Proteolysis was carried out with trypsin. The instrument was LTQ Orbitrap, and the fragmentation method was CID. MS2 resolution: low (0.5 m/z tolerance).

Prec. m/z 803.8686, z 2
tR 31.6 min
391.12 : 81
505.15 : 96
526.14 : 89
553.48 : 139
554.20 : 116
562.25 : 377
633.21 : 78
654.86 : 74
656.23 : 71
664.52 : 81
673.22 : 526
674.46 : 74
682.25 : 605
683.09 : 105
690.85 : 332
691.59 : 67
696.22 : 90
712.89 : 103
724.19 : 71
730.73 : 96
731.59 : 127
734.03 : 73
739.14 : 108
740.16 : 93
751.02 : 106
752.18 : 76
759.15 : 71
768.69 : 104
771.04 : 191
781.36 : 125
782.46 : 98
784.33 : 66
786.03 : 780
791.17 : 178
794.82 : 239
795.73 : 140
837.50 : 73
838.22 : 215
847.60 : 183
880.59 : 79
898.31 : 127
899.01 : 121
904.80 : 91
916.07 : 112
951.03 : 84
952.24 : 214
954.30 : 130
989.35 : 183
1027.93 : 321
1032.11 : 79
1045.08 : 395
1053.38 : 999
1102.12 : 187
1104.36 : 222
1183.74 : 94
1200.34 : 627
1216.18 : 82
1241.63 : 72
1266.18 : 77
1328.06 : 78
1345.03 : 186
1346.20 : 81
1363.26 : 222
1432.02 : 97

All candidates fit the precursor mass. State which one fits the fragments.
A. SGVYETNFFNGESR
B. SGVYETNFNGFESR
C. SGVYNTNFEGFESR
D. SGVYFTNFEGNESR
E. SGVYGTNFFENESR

Choose D, SGVYFTNFEGNESR.

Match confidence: near certain
Annotated peaks: 391.12 y3+ +ESR | 505.15 y4+ +N | 562.25 y5+ +G | 690.85 y6+ +E | 838.22 y7+ +F | 952.24 y8+ +N | 1053.38 y9+ +T | 1200.34 y10+ +F | 1363.26 y11+ +Y | 682.25 y11++ | 731.59 y12++ +V | 554.20 b5+ | 916.07 b8+ +TNF | 1045.08 b9+ +E | 1102.12 b10+ +G | 1216.18 b11+ +N | 898.31 b8-H2O+ | 526.14 a5+ | 673.22 y11-H2O++ or y6-H2O+ | 794.82 precursor-H2O++